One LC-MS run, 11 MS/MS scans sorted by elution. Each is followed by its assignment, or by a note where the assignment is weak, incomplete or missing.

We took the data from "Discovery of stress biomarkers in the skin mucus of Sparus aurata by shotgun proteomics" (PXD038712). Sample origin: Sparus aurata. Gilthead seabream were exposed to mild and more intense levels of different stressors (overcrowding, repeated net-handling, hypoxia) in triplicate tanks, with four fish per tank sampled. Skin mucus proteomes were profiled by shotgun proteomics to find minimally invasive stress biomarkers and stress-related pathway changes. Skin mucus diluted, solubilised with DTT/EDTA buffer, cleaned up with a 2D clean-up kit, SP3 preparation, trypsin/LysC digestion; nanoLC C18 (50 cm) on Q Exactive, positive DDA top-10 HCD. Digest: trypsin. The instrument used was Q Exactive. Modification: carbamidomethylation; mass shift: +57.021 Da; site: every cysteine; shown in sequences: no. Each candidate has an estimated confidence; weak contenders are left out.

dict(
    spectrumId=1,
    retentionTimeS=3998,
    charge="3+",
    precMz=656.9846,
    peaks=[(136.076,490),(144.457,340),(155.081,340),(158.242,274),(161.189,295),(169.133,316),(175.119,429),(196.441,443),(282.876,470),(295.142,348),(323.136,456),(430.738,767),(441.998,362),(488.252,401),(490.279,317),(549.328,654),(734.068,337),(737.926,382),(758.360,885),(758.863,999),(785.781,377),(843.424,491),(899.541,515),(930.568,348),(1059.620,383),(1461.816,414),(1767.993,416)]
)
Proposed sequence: EGPGLYYVDDNGTRLSGR
Match confidence: 90%
Matched intensity: 40% | From protein: Proteasome subunit beta (PSMB8, A0A671XE65) | Residues whose order the peaks leave open: E1-P3, G4-L5, Y6-D9, N11-G17
Interpreted peaks: 136.076 = immonium Y, 175.119 = y1, 323.136 = b4-H2O, 430.738 = y8++, 488.252 = y9++, 758.360 = y13++, 758.863 = y13++ isotope, 843.424 = y15++

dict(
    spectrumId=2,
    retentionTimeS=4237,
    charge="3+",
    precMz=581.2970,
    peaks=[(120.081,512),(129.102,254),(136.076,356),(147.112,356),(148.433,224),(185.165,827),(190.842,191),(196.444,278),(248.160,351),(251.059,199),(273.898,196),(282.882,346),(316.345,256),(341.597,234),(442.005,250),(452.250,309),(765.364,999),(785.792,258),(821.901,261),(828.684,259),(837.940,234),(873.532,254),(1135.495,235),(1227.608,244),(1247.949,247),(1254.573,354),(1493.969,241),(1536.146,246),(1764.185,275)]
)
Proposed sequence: VIDYNGERTLEGFTK
Match confidence: 90%
Matched intensity: 46% | From protein: Protein disulfide-isomerase (P4HB, A0A671TNP4) | Residues whose order the peaks leave open: D3-E11, G12-F13
Interpreted peaks: 120.081 = immonium F, 129.102 = y1-H2O, 136.076 = immonium Y, 147.112 = y1, 185.165 = a2, 248.160 = y2, 452.250 = y4, 765.364 = y13++, 821.901 = y14++

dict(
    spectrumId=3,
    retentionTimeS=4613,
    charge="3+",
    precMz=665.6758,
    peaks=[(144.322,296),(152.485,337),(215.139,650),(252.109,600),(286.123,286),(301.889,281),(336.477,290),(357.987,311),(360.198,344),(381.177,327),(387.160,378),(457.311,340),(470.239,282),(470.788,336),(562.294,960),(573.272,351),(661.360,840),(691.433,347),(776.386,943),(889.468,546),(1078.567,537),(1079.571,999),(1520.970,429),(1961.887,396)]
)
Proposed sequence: ELLDRTNYTLDVTTGQR
Match confidence: 90%
Matched intensity: 38% | From protein: Synaptotagmin binding, cytoplasmic RNA interacting protein (SYNCRIP, A0A671U0E9) | Residues whose order the peaks leave open: E1-T9, G15-R17
Interpreted peaks: 215.139 = a2, 360.198 = y3, 562.294 = y5, 661.360 = y6, 776.386 = y7, 889.468 = y8

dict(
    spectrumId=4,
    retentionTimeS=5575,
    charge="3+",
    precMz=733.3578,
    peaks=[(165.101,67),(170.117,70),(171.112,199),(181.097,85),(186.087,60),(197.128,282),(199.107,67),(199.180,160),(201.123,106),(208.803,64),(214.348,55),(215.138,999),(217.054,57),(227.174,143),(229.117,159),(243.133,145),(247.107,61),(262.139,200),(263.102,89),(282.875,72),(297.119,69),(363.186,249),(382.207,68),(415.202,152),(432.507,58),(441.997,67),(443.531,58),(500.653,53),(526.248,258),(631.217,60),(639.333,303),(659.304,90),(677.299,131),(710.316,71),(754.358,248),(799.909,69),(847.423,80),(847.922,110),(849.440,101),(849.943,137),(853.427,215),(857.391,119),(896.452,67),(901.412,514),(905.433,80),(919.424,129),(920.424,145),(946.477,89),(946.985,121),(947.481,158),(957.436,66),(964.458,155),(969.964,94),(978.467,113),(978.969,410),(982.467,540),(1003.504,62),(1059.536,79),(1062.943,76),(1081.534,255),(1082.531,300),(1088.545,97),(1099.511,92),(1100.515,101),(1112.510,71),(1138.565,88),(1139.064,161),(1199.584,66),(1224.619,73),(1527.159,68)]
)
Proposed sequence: EIFDSRGNPTVEVDLYTDK
Match confidence: 99%
Matched intensity: 59% | From protein: phosphopyruvate hydratase (eno1b, A0A671XLB5) | Residues whose order the peaks leave open: E1-I2, F3-D4, S5-N8, P9-T10, D18-K19
Interpreted peaks: 171.112 = int(PT-CO), 181.097 = int(PT-H2O), 199.107 = int(PT), 201.123 = int(TV), 215.138 = a2, 229.117 = int(VE), 243.133 = b2, 262.139 = y2, 263.102 = int(FD), 363.186 = y3, 415.202 = int(SRGN), 526.248 = y4, 639.333 = y5, 754.358 = y6, 847.423 = y15++, 847.922 = y15++ isotope, 853.427 = y7, 901.412 = b8-H2O, 919.424 = b8, 920.424 = b8 isotope, 964.458 = y8-H2O, 978.467 = y17++, 982.467 = y8, 1081.534 = y9, 1082.531 = y9 isotope, 1099.511 = b10-H2O, 1100.515 = b10-H2O isotope

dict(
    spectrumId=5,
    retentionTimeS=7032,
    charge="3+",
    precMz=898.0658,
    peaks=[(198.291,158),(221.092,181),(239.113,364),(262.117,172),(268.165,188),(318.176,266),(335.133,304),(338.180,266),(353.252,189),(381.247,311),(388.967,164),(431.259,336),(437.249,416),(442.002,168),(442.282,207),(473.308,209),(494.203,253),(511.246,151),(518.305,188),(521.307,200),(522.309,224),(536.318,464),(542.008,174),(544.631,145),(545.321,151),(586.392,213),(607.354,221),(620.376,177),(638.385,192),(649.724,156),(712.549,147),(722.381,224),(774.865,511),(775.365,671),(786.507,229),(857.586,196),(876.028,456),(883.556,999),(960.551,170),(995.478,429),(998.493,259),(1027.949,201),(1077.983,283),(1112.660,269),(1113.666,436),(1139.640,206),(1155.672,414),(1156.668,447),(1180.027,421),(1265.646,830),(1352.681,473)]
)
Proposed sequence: NGYGFVEFDDPRDADDAVYDLNGK
Match confidence: 60%
Close rivals: something unlisted (40%)
Interpreted peaks: 318.176 = y3, 335.133 = b3, 431.259 = y4, 774.865 = y14++, 775.365 = y14++ isotope, 1027.949 = y18++
Further peaks fit a co-eluting peptide: HTVVVADTGDFNAIDEYKPQDATTNPSLILAAAK/4 at m/z 897.21, with 239.113 = b2, 338.180 = b3, 437.249 = b4, 473.308 = y5, 536.318 = b5, 586.392 = y6, 607.354 = b6, 722.381 = b7, 786.507 = y8, 883.556 = y9, 995.478 = b10

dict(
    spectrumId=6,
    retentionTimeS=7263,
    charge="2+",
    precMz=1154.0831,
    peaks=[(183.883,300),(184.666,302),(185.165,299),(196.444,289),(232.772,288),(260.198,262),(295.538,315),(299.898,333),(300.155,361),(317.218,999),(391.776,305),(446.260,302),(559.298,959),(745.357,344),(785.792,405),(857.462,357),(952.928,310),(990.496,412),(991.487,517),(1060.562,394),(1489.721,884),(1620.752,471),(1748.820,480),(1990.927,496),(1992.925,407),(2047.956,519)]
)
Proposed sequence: VLDELTMSRSDLEMQIEGLK
Match confidence: 90%
Matched intensity: 55% | From protein: Keratin, type I cytoskeletal 13-like (LOC115575999, A0A671WEC4) | Residues whose order the peaks leave open: V1-D3, E4-D11, L12-E13, L19-K20
Interpreted peaks: 185.165 = a2, 260.198 = y2, 300.155 = int(IEG), 317.218 = y3, 446.260 = y4, 745.357 = b13++, 990.496 = y17++, 1060.562 = y9, 1489.721 = b13, 1620.752 = b14, 1748.820 = b15, 1990.927 = b17, 2047.956 = b18

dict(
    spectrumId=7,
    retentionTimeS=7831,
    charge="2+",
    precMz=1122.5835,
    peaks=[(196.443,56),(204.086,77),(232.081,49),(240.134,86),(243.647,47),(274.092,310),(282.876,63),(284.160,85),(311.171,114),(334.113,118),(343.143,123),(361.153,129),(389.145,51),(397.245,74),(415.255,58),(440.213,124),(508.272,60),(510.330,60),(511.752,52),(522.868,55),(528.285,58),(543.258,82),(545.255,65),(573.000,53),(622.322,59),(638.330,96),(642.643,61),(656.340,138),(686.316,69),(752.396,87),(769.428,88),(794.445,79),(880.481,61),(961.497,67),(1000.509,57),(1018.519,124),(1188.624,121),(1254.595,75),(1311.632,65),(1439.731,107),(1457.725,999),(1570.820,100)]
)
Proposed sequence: MQTVTLIPGDGIGPEISSAVMK
Match confidence: 90%
Matched intensity: 50% | From protein: Isocitrate dehydrogenase [NAD] subunit, mitochondrial (IDH3A, A0A671UN86) | Residues whose order the peaks leave open: M1-T3, V4-L6, P8-D10, G11-I12, P14-I16, S17-K22
Interpreted peaks: 343.143 = b3-H2O, 361.153 = b3, 415.255 = int(TVTL), 440.213 = int(PGDGI), 543.258 = b5-H2O, 622.322 = y6, 656.340 = b6-H2O, 769.428 = b7-H2O, 961.497 = y9, 1000.509 = y10-H2O, 1018.519 = y10, 1188.624 = y12, 1457.725 = y15, 1570.820 = y16

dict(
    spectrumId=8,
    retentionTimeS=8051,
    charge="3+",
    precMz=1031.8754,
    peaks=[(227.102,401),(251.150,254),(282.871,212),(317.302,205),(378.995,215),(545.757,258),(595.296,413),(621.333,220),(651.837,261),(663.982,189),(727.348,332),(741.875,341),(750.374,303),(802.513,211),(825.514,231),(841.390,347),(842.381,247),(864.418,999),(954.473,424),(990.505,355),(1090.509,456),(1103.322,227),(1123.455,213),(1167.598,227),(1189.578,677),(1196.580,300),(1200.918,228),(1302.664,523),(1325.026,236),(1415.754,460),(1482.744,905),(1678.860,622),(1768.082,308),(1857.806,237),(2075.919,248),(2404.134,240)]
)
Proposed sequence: HIADLAENPEVILPVPAFNVINGGSHAGNK
Match confidence: 90%
Matched intensity: 67% | From protein: phosphopyruvate hydratase (eno1b, A0A671XLB5) | Residues whose order the peaks leave open: H1-I2, A3-A6, P9-E10, P14-V15, P16-F18, N19-V20, G23-K30
Interpreted peaks: 227.102 = int(PE), 251.150 = b2, 545.757 = b10++, 595.296 = b11++, 621.333 = b6, 651.837 = b12++, 727.348 = y8, 741.875 = y15++, 750.374 = b7, 841.390 = y9, 864.418 = b8, 954.473 = y10, 1090.509 = b10, 1167.598 = y12, 1189.578 = b11, 1302.664 = b12, 1415.754 = b13, 1482.744 = y15, 1678.860 = y17

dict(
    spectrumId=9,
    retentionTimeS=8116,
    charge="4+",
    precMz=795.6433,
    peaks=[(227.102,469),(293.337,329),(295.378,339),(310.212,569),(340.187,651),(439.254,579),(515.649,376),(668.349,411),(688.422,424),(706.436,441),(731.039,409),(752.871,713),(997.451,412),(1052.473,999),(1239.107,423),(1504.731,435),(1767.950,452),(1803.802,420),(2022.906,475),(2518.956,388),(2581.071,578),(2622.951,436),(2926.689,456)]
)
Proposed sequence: YASICQMNGLVPIVEPEILPDGDHDLQR
Match confidence: 60%
Close rivals: something unlisted (40%)
Interpreted peaks: 310.212 = int(LVP), 340.187 = int(PEI), 439.254 = int(PIVE), 668.349 = y5, 752.871 = y13++, 1052.473 = y9, 1504.731 = y13

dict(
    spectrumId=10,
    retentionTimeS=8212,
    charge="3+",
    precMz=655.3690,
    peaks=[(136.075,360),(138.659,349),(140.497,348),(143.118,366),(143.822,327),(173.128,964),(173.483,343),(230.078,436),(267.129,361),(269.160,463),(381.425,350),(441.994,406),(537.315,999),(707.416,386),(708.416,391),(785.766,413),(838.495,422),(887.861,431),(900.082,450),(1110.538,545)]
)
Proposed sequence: DNNLLGKFELIGIPPAPR
Match confidence: 60%
Close rivals: something unlisted (40%)
Interpreted peaks: 230.078 = b2, 269.160 = y5++, 537.315 = y5, 707.416 = y7

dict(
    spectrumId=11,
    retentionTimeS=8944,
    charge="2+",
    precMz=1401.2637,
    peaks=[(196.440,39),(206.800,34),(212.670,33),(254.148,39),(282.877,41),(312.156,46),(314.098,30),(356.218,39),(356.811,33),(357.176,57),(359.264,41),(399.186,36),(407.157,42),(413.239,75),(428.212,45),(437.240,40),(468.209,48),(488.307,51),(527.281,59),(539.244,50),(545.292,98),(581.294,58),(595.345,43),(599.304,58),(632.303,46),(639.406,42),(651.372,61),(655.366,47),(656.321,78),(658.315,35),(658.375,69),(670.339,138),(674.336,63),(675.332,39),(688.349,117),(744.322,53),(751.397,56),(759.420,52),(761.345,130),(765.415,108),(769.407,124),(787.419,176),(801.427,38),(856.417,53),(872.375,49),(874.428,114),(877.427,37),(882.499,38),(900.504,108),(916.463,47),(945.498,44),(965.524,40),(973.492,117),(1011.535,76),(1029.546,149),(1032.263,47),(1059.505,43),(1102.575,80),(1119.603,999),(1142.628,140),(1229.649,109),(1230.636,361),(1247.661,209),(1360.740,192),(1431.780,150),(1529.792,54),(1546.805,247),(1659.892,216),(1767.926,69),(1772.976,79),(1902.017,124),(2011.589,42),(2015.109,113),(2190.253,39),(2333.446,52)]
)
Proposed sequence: EISSSLAVLELIDAIQPGSINYELVK
Match confidence: 99%
Matched intensity: 69% | From protein: Plastin-3 (PLS3, A0A671X3I5) | Residues whose order the peaks leave open: E1-A7, P17-G18, S19-I20, L24-K26
Interpreted peaks: 312.156 = b3-H2O, 356.218 = int(LEL), 359.264 = y3, 399.186 = b4-H2O, 407.157 = int(NYE), 413.239 = int(AVLE), 428.212 = int(DAIQ), 488.307 = y4, 599.304 = b6-H2O, 632.303 = int(PGSINY), 651.372 = y5, 670.339 = b7-H2O, 688.349 = b7, 759.420 = a8, 765.415 = y6, 769.407 = b8-H2O, 787.419 = b8, 882.499 = b9-H2O, 900.504 = b9, 965.524 = y8, 1011.535 = b10-H2O, 1029.546 = b10, 1102.575 = y10-NH3, 1119.603 = y10, 1142.628 = b11, 1229.649 = y11-H2O, 1230.636 = y11-NH3, 1247.661 = y11, 1360.740 = y12, 1431.780 = y13, 1529.792 = y14-NH3, 1546.805 = y14, 1659.892 = y15, 1772.976 = y16, 1902.017 = y17, 2015.109 = y18